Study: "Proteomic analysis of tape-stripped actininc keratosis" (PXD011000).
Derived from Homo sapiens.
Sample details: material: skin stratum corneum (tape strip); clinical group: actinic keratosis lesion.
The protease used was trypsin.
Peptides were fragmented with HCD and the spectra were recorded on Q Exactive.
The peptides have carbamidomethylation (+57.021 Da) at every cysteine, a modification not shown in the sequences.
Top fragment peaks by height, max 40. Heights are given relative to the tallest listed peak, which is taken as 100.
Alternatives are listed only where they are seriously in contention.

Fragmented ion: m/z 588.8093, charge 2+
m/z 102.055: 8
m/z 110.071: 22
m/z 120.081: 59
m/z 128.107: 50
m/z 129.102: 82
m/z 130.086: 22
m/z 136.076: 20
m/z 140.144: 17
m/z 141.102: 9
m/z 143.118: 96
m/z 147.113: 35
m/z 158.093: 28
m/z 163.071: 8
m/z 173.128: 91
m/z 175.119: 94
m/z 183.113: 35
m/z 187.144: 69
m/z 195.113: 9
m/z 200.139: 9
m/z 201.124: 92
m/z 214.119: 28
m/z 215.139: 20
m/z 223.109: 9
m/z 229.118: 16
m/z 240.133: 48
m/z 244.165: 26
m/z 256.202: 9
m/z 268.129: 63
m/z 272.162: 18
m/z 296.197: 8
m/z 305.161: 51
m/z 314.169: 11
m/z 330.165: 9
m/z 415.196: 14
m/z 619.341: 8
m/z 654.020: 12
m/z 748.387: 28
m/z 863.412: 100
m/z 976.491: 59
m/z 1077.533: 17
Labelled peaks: 102.055 (immonium E), 129.102 (y1-H2O), 130.086 (y1-NH3), 147.113 (y1), 173.128 (a2), 183.113 (b2-H2O), 201.124 (b2), 296.197 (b3-H2O), 330.165 (int(TID)), 619.341 (y6), 748.387 (y7), 863.412 (y8), 976.491 (y9), 1077.533 (y10)
Likeliest peptide: VTIDENTGSIK
ID confidence: very strong, 99%
Modified residues: none
Intensity explained: 42%
Cleavages seen: 6 of 10
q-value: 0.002
Protein match: Desmocollin-2 (DSC2, Q02487)
Position in protein: 518-528
Protein's organism: Homo sapiens
Precursor neutral mass: 1175.604 Da
Specificity: one end was not made by the enzyme